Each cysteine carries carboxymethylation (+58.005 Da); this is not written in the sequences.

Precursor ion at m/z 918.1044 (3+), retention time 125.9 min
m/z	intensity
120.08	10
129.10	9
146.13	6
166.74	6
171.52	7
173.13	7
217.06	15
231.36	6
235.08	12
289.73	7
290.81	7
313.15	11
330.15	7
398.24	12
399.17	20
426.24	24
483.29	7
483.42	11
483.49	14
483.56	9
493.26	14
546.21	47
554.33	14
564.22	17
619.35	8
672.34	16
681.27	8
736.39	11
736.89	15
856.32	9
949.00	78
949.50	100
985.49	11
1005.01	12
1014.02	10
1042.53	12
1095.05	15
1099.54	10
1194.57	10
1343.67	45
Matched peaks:
- imm. F, 120.08
- int SM(+15.99)-H2O, 217.06
- int SM(+15.99), 235.08
- int PGSA, 313.15
- b3, 330.15
- b4-H2O, 399.17
- int PGSAL, 426.24
- y9 2+, 493.26
- b5-H2O, 546.21
- b5, 564.22
- y5, 619.35
- y13 2+, 672.34
- y14 2+, 736.39
- y14 2+ M+1, 736.89
- b7, 856.32
- y19 2+, 949.00
- y19 2+ M+1, 949.50
- y9, 985.49
- y20-NH3 2+, 1005.01
- y10, 1042.53
- y21 2+, 1095.05
- y11, 1099.54
- y13, 1343.67
What it could be:
* (-17.03)-QAFSM(+15.99)YEPGSALKPFGGPPGDELTTR 90%
Formula: C123H182N30O40S; Calculated monoisotopic mass: 2751.2850 Da; Mass error: +2.3 ppm; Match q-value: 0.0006; Source protein: ARF GTPase-activating protein GIT1 (GIT1, Q9Y2X7); Position in protein: 505-530; Taxon: Homo sapiens; Observed mass: 2751.291 Da

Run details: Species sampled: Homo sapiens. Sample details: material: immortalized podocytes, streptavidin pulldown; treatment: BioID bait Rac1; genotype: nucleotide-free mutant. Digestion: trypsin. Spectra were acquired on Orbitrap Fusion.